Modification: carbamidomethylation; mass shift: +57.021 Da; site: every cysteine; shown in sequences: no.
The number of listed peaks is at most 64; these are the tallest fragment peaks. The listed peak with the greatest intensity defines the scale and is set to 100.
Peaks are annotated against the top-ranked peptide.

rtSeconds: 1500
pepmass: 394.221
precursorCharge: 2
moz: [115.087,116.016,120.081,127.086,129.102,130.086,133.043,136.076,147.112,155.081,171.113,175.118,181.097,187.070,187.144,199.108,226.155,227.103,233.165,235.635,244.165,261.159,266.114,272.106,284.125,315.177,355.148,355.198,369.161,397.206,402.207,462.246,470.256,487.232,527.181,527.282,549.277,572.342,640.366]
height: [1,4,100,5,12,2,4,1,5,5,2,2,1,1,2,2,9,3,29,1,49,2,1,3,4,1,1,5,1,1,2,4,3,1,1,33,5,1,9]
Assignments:
147.11: y1 +K
244.17: y2 +P
470.26: y4 +PE
235.64: y4^2
527.28: y5 +G
640.37: y6 +L
261.16: b2 +FL
129.10: y1-H2O
130.09: y1-NH3
226.16: y2-H2O
355.20: y3-H2O
233.17: a2
127.09: internal GP-CO
155.08: internal GP
171.11: internal LG
199.11: internal PE-CO
227.10: internal PE
266.11: internal GPE-H2O
284.13: internal GPE
397.21: internal LGPE
120.08: imm F
Best hit: FLGPEPK (secure, 98%)
PTMs: none; Molecular formula: C38H58N8O10; Monoisotopic mass: 786.4276 Da; Explained intensity: 89%; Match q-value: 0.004; Taxon: Homo sapiens; Observed mass: 786.427 Da; Cleavage: one end was not made by the enzyme; Residues whose order the peaks leave open: P4-E5

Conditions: The sample originates from Homo sapiens. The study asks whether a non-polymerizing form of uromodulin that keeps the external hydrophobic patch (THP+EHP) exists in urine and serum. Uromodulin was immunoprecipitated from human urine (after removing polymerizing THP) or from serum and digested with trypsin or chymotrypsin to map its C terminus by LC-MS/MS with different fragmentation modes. Sample conditions: material: urine; method: Orbitrap Exploris 480, FAIMS 3 compensation voltages, 180 min gradient. Proteins were cut into peptides with trypsin. The experiment used HCD for fragmentation.